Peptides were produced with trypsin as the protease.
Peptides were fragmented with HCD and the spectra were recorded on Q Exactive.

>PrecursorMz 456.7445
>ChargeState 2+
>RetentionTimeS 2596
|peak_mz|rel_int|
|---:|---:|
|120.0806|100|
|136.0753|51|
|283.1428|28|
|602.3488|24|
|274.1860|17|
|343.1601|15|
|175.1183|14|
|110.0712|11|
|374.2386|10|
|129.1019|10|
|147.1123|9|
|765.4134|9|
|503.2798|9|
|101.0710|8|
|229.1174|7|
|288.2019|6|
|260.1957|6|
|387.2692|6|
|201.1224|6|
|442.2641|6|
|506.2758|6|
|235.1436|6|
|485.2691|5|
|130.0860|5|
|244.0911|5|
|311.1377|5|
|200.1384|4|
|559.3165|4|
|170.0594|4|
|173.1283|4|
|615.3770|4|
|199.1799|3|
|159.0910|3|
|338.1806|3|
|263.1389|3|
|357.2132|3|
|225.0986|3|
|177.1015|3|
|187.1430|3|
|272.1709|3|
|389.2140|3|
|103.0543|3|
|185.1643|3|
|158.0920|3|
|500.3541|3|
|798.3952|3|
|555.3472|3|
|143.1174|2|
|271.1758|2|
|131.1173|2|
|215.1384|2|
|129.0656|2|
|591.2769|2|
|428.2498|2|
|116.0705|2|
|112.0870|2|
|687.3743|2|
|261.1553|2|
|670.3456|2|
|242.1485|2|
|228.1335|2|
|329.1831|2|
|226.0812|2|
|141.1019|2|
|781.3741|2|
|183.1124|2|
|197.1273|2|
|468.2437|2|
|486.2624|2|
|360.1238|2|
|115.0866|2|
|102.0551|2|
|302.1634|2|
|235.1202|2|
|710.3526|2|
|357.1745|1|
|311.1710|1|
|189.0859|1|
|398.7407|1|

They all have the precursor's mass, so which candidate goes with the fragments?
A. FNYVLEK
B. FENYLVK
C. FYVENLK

Chosen: C (FYVENLK). Matched ions (b and y): 2 for A, 2 for B and 7 for C.

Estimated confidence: confident
Fragment matches: 102.0551 imm(E); 120.0806 imm(F); 129.1019 y1-H2O; 130.0860 y1-NH3; 136.0753 imm(Y); 147.1123 y1; 200.1384 internal NL-CO; 201.1224 internal VE-CO; 226.0812 internal EN-H2O; 228.1335 internal NL; 229.1174 internal VE; 235.1436 internal YV-CO; 244.0911 internal EN; 260.1957 y2; 263.1389 internal YV; 283.1428 a2; 311.1377 b2; 343.1601 internal VEN; 357.1745 internal ENL; 357.2132 y3-NH3; 374.2386 y3; 485.2691 y4-H2O; 503.2798 y4; 602.3488 y5; 765.4134 y6